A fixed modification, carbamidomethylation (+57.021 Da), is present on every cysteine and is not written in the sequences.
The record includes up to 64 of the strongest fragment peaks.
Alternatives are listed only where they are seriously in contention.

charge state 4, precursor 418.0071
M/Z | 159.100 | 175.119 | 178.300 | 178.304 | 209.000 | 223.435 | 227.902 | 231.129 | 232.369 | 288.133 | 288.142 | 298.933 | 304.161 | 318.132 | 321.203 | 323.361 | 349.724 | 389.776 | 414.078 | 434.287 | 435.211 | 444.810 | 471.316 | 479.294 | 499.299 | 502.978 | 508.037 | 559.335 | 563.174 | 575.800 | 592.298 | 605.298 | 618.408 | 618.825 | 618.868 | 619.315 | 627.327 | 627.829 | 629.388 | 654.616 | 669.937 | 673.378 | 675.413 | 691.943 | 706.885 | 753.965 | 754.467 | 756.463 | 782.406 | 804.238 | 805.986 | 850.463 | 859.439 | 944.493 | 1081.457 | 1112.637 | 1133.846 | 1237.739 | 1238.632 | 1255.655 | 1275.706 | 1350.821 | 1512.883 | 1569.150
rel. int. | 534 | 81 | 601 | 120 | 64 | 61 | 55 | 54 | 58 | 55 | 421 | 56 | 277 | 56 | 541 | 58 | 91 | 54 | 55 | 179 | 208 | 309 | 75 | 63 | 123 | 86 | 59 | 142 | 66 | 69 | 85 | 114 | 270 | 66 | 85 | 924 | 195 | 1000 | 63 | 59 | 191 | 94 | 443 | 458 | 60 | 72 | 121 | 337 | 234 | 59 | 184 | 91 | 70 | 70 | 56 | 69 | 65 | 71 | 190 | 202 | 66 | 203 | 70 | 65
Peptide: FRIKVVKHPIFER
Confidence in the match: 0.99
Could also be: none close
PTMs: none; Molecular formula: C80H129N23O16; Matched intensity: 42%; Bond coverage: 6 of 12; Protein match: DnaJ homolog subfamily B member 11 (DNAJB11, Q9UBS4); Protein positions: 241-253; Precursor neutral mass: 1667.999 Da; Stretches of unproven order: F1-R2, K4-K7, H8-I10
Annotated peaks: y1 = 175.119, y2 = 304.161, z1 = 159.100, z2 = 288.142, z3 = 435.211, z6 = 782.406, z10^2 = 618.868, z11^2 = 675.413, c2 = 321.203, c3 = 434.287, c7^2 = 444.810, c10^2 = 618.408, c11^2 = 691.943, c12^2 = 756.463, z10+H = 1237.739, z11+H = 1350.821

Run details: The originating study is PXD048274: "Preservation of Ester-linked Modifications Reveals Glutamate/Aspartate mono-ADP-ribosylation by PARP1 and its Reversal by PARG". The sample derives from Homo sapiens. Conditions of this sample: strain: U2OS; material: cells; genotype: HPF1 knockout; treatment: hydrogen peroxide; dose: 2 mM; time: 10 min; extract: whole cell lysate, mono-ADP-ribose peptide enrichment. Digestion: trypsin. Acquisition: ETD on Orbitrap Fusion Lumos.